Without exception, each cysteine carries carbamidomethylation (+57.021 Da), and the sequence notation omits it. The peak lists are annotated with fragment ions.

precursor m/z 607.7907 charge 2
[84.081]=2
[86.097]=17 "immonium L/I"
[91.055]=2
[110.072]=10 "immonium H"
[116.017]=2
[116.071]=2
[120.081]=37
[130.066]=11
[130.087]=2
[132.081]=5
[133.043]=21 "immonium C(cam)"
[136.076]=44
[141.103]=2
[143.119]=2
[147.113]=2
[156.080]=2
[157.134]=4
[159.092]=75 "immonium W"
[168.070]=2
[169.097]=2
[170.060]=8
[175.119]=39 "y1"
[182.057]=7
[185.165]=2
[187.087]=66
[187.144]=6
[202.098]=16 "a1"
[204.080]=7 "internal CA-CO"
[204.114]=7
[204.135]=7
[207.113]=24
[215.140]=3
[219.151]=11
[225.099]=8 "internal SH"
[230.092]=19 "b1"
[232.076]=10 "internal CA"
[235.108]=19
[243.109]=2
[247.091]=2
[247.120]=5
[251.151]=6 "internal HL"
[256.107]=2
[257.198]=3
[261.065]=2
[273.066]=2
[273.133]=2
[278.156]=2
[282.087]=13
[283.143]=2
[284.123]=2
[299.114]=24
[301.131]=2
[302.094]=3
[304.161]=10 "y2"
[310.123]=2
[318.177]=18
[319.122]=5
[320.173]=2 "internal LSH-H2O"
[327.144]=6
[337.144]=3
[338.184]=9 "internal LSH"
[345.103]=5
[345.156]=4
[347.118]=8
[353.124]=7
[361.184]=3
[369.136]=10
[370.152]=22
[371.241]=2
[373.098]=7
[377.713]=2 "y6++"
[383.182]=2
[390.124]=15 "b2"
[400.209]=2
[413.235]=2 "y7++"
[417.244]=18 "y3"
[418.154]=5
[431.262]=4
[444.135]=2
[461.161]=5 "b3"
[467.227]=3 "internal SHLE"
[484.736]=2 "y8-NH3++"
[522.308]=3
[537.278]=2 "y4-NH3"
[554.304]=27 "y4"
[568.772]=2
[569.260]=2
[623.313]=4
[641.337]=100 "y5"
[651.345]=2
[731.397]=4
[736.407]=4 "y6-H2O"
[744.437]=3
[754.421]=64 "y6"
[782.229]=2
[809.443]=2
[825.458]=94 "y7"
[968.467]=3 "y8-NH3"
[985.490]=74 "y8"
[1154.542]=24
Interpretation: (carb)-WCALSHLER - probable
Mass error: +0.5 ppm
Matched intensity: 56%
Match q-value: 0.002
Observed mass: 1213.567 Da
Order not shown by the fragments: none

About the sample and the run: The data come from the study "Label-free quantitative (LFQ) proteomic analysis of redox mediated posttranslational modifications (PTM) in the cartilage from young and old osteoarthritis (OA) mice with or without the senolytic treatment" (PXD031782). organism=Mus musculus. Recorded for this sample: strain: C57BL/6; material: knee joint cartilage; health: osteoarthritis (anterior cruciate ligament transection). Proteolysis: trypsin. The instrument used was Q Exactive HF.